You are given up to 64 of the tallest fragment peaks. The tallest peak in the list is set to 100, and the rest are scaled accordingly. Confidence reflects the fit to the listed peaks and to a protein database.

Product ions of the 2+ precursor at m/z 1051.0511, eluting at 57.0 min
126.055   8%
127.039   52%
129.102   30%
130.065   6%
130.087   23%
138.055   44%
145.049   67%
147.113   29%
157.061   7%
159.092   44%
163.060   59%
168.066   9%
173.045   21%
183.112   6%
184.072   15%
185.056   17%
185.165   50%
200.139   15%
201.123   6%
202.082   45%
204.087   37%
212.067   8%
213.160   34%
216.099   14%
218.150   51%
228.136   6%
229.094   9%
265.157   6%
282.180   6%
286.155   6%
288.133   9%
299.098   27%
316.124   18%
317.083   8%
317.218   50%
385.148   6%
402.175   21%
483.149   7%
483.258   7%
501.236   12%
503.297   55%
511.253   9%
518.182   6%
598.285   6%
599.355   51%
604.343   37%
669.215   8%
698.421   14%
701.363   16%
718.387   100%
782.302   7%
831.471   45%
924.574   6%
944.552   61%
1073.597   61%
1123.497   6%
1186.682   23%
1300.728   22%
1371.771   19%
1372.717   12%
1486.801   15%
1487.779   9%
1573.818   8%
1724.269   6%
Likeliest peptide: VLSNNSDANLELINTWVAK
Confidence: 0.99
Formula: C92H149N25O31 | Calculated monoisotopic mass: 2100.0851 Da | Mass error: +1.2 ppm | Organism: Homo sapiens | Neutral mass: 2100.088 Da | Order not shown by the fragments: V1-L2, S3-N5
Fragment assignments: y1+ (147.113) | y2+ (218.150) | y3+ (317.218) | y4+ (503.297) | y5+ (604.343) | y6+ (718.387) | y7+ (831.471) | y8+ (944.552) | y9+ (1073.597) | y10+ (1186.682) | y11+ (1300.728) | y12+ (1371.771) | y13+ (1486.801) | y14+ (1573.818) | b2+ (213.160) | y1-H2O+ (129.102) | y1-NH3+ (130.087) | y2-H2O+ (200.139) | y2-NH3+ (201.123) | y6-NH3+ (701.363) | b3-H2O+ (282.180) | b5-NH3+ (511.253) | b6-NH3+ (598.285) | a2+ (185.165) | SN-H2O internal (184.072) | SN internal (202.082) | NT internal (216.099) | NL internal (228.136) | NN internal (229.094) | WV internal (286.155) | TW internal (288.133) | SNN internal (316.124) | NTW internal (402.175) | Imm-W (159.092)

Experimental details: The sample material stems from Homo sapiens. Protein cleavage by trypsin. Spectra were acquired by HCD fragmentation.